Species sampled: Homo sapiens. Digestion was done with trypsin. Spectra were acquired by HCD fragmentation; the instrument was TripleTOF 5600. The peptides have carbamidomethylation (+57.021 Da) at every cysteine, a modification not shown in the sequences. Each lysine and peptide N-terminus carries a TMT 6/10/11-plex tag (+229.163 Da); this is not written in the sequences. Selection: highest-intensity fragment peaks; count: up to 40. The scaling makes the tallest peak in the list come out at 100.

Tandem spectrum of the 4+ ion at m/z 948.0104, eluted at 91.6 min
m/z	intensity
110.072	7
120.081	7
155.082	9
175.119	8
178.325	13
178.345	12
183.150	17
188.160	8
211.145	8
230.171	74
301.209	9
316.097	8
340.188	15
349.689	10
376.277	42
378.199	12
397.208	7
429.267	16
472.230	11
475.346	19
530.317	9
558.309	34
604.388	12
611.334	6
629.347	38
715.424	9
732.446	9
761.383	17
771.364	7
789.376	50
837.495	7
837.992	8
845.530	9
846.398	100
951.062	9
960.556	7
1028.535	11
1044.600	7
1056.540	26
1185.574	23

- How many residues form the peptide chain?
  Peptide length = 28 residues.

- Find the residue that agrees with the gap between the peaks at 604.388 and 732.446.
  For a gap of 128.058, the match is glutamine (Q), with residue mass 128.059.

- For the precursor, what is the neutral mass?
  3788.012 Da, where the mass equals 4 times (m/z − 1.00728).

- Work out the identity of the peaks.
  155.082 -> GP internal; 183.150 -> PL-CO internal; 211.145 -> PL internal; 230.171 -> whole tag; 301.209 -> b1+; 340.188 -> PLE internal; 376.277 -> y1+; 397.208 -> GPLE internal; 429.267 -> b2+; 475.346 -> y2+; 530.317 -> a3+; 558.309 -> b3+; 604.388 -> y3+; 611.334 -> b4-H2O+; 629.347 -> b4+; 715.424 -> y4-NH3+; 732.446 -> y4+; 761.383 -> a5+; 771.364 -> b5-H2O+; 789.376 -> b5+; 837.495 -> y10++; 837.992 -> y10++ 13C; 845.530 -> y5+; 846.398 -> b6+; 951.062 -> y12++; 960.556 -> y6+; 1028.535 -> a8+; 1056.540 -> b8+; 1185.574 -> b9+

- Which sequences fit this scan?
  AQEACGPLEMDSALSVVQNLEKDLQEVK
Confidence: 99%

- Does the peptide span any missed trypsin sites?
  The count is 1, after K22.

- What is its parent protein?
  Talin-1 (TLN1, Q9Y490), residues 1041 to 1068.

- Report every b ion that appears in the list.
  b1, b2, b3, b4, b5, b6, b8 and b9.